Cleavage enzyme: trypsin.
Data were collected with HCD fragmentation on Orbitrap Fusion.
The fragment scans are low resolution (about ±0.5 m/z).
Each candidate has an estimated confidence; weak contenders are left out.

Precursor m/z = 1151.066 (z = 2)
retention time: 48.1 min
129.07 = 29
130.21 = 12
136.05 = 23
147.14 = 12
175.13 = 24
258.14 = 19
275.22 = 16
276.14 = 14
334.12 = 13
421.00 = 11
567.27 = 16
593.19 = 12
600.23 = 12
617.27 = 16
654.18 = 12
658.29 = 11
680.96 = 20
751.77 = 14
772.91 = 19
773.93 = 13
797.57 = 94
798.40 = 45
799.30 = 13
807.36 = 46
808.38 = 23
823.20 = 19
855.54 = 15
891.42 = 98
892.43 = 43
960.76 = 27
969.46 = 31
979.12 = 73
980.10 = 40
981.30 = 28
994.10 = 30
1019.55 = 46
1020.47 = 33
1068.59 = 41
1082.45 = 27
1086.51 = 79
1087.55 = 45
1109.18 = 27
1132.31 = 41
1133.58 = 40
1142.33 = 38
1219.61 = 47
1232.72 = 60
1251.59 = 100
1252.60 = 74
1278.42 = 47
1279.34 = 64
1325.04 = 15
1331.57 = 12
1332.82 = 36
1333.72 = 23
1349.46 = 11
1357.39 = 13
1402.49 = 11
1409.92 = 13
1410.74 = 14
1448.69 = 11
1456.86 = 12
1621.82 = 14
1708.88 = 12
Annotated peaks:
891.42: y7
1219.61: y10
1019.55: y8
892.43: y7 M+1
1142.33: precursor-H2O++
1332.82: y11
1020.47: y8 M+1
969.46: b10
129.07: y1-H2O
1082.45: b11
1333.72: y11 M+1
136.05: Y immonium
258.14: y2-NH3
567.27: y4
275.22: y2
1410.74: b14
1621.82: y14
334.12: b3
147.14: y1
593.19: b6
1708.88: y15
421.00: b4
Rank 1: IGYSGDSSSDISLKPLNYEQK (99%)
Chemical formula: C100H157N25O37
Intensity explained: 31%
Cleavages seen: 11 of 20
Neutral mass: 2300.117 Da
Residues whose order the peaks leave open: I1-Y3, G5-D6, S8-D10, S12-L13, P15-N17, Y18-E19